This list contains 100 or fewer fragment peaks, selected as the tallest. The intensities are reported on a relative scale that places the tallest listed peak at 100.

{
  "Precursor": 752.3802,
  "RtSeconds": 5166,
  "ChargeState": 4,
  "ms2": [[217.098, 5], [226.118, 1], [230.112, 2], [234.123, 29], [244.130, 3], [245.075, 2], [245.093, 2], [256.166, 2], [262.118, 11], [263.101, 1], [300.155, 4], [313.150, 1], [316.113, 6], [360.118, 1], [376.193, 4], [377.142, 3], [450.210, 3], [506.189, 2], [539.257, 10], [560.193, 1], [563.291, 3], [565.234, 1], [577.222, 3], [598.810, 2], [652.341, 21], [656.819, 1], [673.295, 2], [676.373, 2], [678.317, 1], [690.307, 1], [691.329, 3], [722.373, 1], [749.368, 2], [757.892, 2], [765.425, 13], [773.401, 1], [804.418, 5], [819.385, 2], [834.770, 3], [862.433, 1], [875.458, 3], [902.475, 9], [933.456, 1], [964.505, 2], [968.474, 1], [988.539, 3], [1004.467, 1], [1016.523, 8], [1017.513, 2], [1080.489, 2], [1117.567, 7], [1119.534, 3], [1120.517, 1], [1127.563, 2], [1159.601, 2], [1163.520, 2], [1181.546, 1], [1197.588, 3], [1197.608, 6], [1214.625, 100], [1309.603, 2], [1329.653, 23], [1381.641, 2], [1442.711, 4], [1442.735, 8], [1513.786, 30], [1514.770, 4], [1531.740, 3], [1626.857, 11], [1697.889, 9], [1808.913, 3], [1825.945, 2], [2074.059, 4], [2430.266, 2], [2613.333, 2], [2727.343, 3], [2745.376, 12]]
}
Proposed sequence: NFDEAIDKFTQAIALDPTNHILYSNR
Match confidence: 99%
Molecular formula: C134H204N36O43
Calculated monoisotopic mass: 3005.4883 Da
Share of listed intensity explained: 84%
Backbone bonds with an ion: 21 of 25
Neutral mass: 3005.492 Da
Ions assigned: y3 376.193, y4 539.257, y5 652.341, y6 765.425, y7 902.475, y8 1016.523, y9 1117.567, y10 1214.625, y11 1329.653, y12 1442.735, y13 1513.786, y14 1626.857, y15 1697.889, y16 1825.945, y18 2074.059, y21 2430.266, y24 2745.376, b2 262.118, b3 377.142, b4 506.189, b5 577.222, b6 690.307, b9 1080.489, b10 1181.546, b11 1309.603, y10-NH3 1197.608, y10-H2O++ 598.810, y11-NH3++ 656.819, y16-NH3 1808.913, y24-H2O 2727.343, b2-NH3 245.093, b3-NH3 360.118, b5-NH3 560.193, b10-H2O 1163.520, a2 234.123, int(TQ) 230.112, int(DK) 244.130, int(DE) 245.075, int(AIA) 256.166, int(FD) 263.101, int(AID) 300.155, int(PTN) 313.150, int(DEA) 316.113, int(PTNH) 450.210, int(PTNHI) 563.291, int(PTNHIL) 676.373

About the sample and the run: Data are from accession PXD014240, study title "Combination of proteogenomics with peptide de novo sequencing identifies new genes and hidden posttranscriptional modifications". Taxonomy: Sordaria macrospora. The sample: strain: R19027 (wild type); genotype: wild type; genome: PRJNA391581; material: mycelium; time: 7 days; medium: BMM liquid medium; method: trypsin digestion, pH 8. Protein digestion was performed with trypsin.